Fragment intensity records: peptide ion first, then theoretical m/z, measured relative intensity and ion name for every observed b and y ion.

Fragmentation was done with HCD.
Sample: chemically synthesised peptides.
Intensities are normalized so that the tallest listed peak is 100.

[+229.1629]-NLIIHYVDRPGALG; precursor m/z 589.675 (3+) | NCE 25
410.766 100 b5++
457.297 9 b2
492.297 36 b6++
541.832 9 b7++
542.780 55 y10++
570.381 27 b3
599.345 9 b8++
683.465 64 b4
685.363 18 y7
784.431 45 y8
789.951 9 b12++
947.495 64 y9
1084.553 9 y10

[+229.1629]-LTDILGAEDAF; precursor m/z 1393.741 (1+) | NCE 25
343.254 16 b1
444.302 15 b2
559.329 92 b3
609.251 1 y6
672.413 69 b4
722.336 4 y7
785.497 100 b5
835.420 2 y8
842.518 38 b6
913.556 51 b7
1042.598 40 b8
1051.494 2 y10
1157.625 82 b9
1228.662 47 b10

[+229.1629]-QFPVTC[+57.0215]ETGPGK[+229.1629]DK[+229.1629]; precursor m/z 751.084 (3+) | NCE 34
120.081 3 Imm-F
358.229 100 b1
376.276 67 y1
424.784 3 y3++
491.303 15 y2
501.821 37 y5++
505.297 87 b2
530.332 35 y6++
580.856 36 y7++
602.350 5 b3
645.377 9 y8++
701.418 22 b4
725.392 12 y9++
775.916 30 y10++
802.466 12 b5
825.450 7 y11++
873.977 71 y12++
880.974 3 b12++
905.582 5 y4
938.487 22 b13++
947.511 36 y13++
962.497 5 b6
1002.635 10 y5
1059.656 15 y6
1091.539 7 b7
1160.704 7 y7
1192.587 4 b8
1249.608 4 b9
1289.747 2 y8
1449.777 2 y9

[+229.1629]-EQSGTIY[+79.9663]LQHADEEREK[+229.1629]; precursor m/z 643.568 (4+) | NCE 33
331.213 9 y3++
359.213 4 b1
376.276 5 y1
395.735 48 y4++
414.881 27 y8+++
457.567 2 y9+++
460.256 29 y5++
487.271 5 b2
495.262 9 y10+++
505.318 4 y2
517.769 13 y6++
553.288 46 y7++
574.303 6 b3
576.271 22 y11+++
613.966 23 y12+++
621.817 100 y8++
631.325 17 b4
647.649 7 y13+++
666.656 4 y14+++
685.847 49 y9++
689.651 2 b15+++
695.667 3 y15+++
732.373 40 b5
732.665 3 b16+++
733.848 7 b10++
742.389 32 y10++
769.366 3 b11++
826.880 9 b12++
845.457 22 b6
863.904 30 y11++
891.401 9 b13++
919.505 1 y5
920.446 6 y12++
955.922 1 b14++
1088.486 8 b7
1201.570 3 b8
1329.629 5 b9

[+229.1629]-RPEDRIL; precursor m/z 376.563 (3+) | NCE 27
132.102 63 y1
193.639 67 b1++
245.186 9 y2
306.687 37 b3++
364.200 100 b4++
371.708 54 y6++
386.271 7 b1
401.287 52 y3
442.251 19 b5++
498.793 9 b6++
516.314 72 y4
645.357 22 y5
742.409 41 y6

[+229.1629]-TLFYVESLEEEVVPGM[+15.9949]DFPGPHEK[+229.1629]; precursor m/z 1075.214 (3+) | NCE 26
376.276 5 y1
444.302 1 b2
447.256 15 y6++
505.318 2 y2
520.790 17 y7++
578.303 2 y8++
591.370 4 b3
728.858 100 y11++
739.430 2 y4
754.434 5 b4
778.392 19 y12++
796.451 2 y5
827.927 5 y13++
853.502 9 b5
892.448 3 y14++
893.504 16 y6
982.545 12 b6
1021.491 2 y16++
1040.573 5 y7
1155.600 2 y8
1182.661 11 b8
1311.703 7 b9
1359.656 2 y10
1440.746 2 b10
1456.709 32 y11
1555.778 3 y12
1569.789 5 b11
1668.857 3 b12